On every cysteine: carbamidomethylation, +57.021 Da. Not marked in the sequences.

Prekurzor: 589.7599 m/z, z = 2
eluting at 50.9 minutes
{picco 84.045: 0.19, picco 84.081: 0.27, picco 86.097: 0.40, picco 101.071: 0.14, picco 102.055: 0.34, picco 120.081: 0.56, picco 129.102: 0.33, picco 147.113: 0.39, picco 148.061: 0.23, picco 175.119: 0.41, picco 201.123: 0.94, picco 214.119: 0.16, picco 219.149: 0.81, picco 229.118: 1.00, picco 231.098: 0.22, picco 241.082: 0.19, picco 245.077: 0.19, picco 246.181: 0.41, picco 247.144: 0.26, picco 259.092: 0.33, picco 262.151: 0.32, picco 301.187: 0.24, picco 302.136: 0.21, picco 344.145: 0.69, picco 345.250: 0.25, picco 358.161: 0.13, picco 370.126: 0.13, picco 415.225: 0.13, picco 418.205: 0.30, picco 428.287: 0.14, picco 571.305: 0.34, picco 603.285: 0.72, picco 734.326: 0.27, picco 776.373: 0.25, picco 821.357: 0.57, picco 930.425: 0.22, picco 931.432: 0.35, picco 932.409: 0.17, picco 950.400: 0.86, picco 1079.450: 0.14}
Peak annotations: 175.119 [y1 +R], 418.205 [y4 +GGE], 603.285 [y6 +GQ], 734.326 [y7 +M], 821.357 [y8 +S], 950.400 [y9 +E], 1079.450 [y10 +E], 229.118 [b2 +VE], 358.161 [b3 +E], 201.123 [a2], 84.045 [imm E-H2O], 101.071 [imm Q], 102.055 [imm E]
What it could be:
* VEESMGQGGER | high, 99%
Formula: C45H75N15O20S; Precursor mass error: +1.6 ppm; Intensity explained: 42%; Cleavages seen: 7 of 10; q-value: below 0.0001; Precursor neutral mass: 1177.505 Da

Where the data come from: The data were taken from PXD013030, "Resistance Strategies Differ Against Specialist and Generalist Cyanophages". Recorded for this sample: organism: Synechococcus; treatment: cyanophage infection. Proteolysis: trypsin. Instrument used: Q Exactive. Fragmentation used: HCD.